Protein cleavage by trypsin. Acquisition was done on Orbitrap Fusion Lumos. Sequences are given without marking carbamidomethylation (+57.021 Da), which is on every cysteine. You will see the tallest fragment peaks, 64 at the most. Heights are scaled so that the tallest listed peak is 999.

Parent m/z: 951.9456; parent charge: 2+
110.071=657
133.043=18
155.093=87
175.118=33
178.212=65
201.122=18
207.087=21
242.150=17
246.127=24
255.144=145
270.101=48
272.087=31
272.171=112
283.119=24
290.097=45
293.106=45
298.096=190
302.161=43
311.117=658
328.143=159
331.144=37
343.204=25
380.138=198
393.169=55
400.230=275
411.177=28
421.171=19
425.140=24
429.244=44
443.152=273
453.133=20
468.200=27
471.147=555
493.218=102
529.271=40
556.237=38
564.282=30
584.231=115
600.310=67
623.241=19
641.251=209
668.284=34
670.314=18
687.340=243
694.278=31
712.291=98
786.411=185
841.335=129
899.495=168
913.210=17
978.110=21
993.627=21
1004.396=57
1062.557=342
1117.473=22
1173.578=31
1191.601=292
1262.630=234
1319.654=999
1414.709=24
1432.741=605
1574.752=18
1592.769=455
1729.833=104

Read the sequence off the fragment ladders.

Precursor: m/z 951.9456; charge: 2+; neutral mass: 1901.877 Da.

Here is the y series, read from the C-terminus and starting from water plus a proton (19.018):
y1 175.118: +156.100 = R
y2 272.171: +97.053 = P
y3 343.204: +71.033 = A
y4 400.230: +57.026 = G
y5 529.271: +129.041 = E
y6 600.310: +71.039 = A
y7 687.340: +87.030 = S
y8 786.411: +99.071 = V
y9 899.495: +113.084 = L/I
y10 1062.557: +163.062 = Y
y11 1191.601: +129.044 = E
y12 1262.630: +71.029 = A
y13 1319.654: +57.024 = G
y14 1432.741: +113.087 = L/I
y15 1592.769: +160.028 = C(+57.02)
y16 1729.833: +137.064 = H
Taking the last y ion from MH+ leaves 173.05 = M with the terminal +42.01

With a proton (1.007) as the starting point, the b ladder from the N-terminus reads:
b2 311.117: +310.110 = possibly M(+15.99) + Y (order not shown)
b3 471.147: +160.030 = C(+57.02)
b4 584.231: +113.084 = L/I
b5 641.251: +57.020 = G
b6 712.291: +71.040 = A
b7 841.335: +129.044 = E
b8 1004.396: +163.061 = Y
b9 1117.473: +113.077 = L/I

The peptide assignment is (ac)-MHCLGAEYLVSAEGAPR, for which the calculated mass is 1901.876 Da. Note that the steps do not separate L from I.

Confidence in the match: 0.99
Marked peaks: imm H = 110.071; imm C(cam) = 133.043; y(1) = 175.118; LGA internal = 242.150; y(2)-NH3 = 255.144; HC-CO internal = 270.101; y(2) = 272.171; a(2) = 283.119; b(2)-H2O = 293.106; HC internal = 298.096; b(2) = 311.117; CLG internal = 331.144; y(3) = 343.204; y(4) = 400.230; HCL internal = 411.177; GAEY internal = 421.171; a(3) = 443.152; b(3)-H2O = 453.133; HCLG internal = 468.200; b(3) = 471.147; y(5) = 529.271; a(4) = 556.237; b(4) = 584.231; y(6) = 600.310; b(5)-H2O = 623.241; b(5) = 641.251; y(7)-NH3 = 670.314; y(7) = 687.340; b(6)-H2O = 694.278; b(6) = 712.291; y(8) = 786.411; b(7) = 841.335; y(9) = 899.495; b(8) = 1004.396; y(10) = 1062.557; b(9) = 1117.473; y(11)-H2O = 1173.578; y(11) = 1191.601; y(12) = 1262.630; y(13) = 1319.654; y(14) = 1432.741; y(15)-H2O = 1574.752; y(15) = 1592.769; y(16) = 1729.833